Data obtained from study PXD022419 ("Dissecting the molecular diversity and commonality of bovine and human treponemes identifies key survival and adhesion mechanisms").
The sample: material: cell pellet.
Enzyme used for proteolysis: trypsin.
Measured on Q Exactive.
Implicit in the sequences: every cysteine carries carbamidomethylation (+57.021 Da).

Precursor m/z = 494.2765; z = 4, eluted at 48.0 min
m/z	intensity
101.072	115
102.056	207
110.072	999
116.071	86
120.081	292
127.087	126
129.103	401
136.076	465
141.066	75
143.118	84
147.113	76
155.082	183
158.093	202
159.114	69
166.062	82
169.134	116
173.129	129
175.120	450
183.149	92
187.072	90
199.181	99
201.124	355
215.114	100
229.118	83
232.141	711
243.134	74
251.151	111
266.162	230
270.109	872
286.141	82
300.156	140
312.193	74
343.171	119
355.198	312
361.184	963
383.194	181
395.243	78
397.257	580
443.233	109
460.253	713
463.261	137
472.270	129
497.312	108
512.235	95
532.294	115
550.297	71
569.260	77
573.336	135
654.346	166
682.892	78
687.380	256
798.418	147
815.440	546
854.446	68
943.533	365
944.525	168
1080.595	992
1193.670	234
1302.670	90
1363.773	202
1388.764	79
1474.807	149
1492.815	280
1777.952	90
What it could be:
  VPGDIEGLIHKQNLVEGR (0.99)
Calculated mass: 1973.0694 Da | Precursor error: +3.8 ppm | Backbone bonds with an ion: 13 of 17 | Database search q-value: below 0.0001 | Protein: Cytidylate kinase (rpsA, A0A0B7GP67) | Location: 712-729 | Stretches of unproven order: V1-P2, G3-I5, G7-L8
Fragment ions: {"imm. Q": 101.072, "imm. E": 102.056, "imm. H": 110.072, "internal PG-CO": 127.087, "internal PG": 155.082, "y1-NH3": 158.093, "a2": 169.134, "y1": 175.120, "internal EG": 187.072, "internal DI-CO": 201.124, "y2-NH3": 215.114, "internal DI": 229.118, "y2": 232.141, "internal IE": 243.134, "internal IH": 251.151, "internal HK": 266.162, "internal PGD": 270.109, "internal GDI": 286.141, "internal IEG": 300.156, "y3-H2O": 343.171, "y3": 361.184, "internal PGDI": 383.194, "y4": 460.253, "y8-H2O++": 463.261, "y8++": 472.270, "internal PGDIE": 512.235, "internal PGDIEG": 569.260, "y5": 573.336, "y6": 687.380, "y7-NH3": 798.418, "y7": 815.440, "y8": 943.533, "y9": 1080.595, "y10": 1193.670, "y12": 1363.773, "y13-H2O": 1474.807, "y13": 1492.815, "y16": 1777.952}